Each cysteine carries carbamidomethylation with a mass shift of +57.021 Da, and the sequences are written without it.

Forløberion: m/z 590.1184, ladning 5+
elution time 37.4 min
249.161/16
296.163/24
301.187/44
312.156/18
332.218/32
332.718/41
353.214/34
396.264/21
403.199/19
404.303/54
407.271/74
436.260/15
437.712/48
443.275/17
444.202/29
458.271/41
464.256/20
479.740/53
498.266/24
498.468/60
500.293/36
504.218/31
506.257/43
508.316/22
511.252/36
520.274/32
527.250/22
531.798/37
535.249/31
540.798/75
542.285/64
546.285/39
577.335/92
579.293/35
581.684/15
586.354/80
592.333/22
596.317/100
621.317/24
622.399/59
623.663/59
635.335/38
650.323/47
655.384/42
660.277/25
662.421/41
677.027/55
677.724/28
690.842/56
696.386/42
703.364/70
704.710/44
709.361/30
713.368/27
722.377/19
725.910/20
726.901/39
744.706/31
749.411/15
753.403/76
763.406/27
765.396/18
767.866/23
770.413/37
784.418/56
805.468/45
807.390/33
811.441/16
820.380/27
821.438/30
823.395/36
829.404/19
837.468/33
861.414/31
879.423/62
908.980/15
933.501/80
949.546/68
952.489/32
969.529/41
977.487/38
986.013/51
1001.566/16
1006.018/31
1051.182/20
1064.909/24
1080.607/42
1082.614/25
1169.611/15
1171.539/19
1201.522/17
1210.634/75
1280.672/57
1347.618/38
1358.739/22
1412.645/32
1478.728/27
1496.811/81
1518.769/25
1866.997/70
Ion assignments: 407.271: y3, 508.316: y4, 837.468: y7, 952.489: y8, 1080.607: y9, 540.798: y9++, 1280.672: y11, 546.285: y15+++, 933.501: y17++, 677.027: y18+++, 464.256: b4, 577.335: b5, 1496.811: b13, 784.418: b14++, 1866.997: b17, 531.798: y9-H2O++, 596.317: y10-H2O++, 1006.018: y18-H2O++, 436.260: a4, 301.187: int. KAT
Top hit: YKATLLDIYKTGEAVAEKDSEITFIK, probability 99%
Modifications: none; Formula: C135H216N30O43; Mass error: -2.8 ppm; Intensity explained: 27%; Cleavages seen: 13 of 25; Protein match: Complement C5 (C5, P01031); Protein's organism: Homo sapiens; Order taken from the database: Y1-T4, L6-I8, K10-T11, G12-E13, A16-E17, S20-I22, F24-K26

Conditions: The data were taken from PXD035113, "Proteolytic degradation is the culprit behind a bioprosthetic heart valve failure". The sample derives from Homo sapiens. Enzyme: trypsin. Instrument | maXis.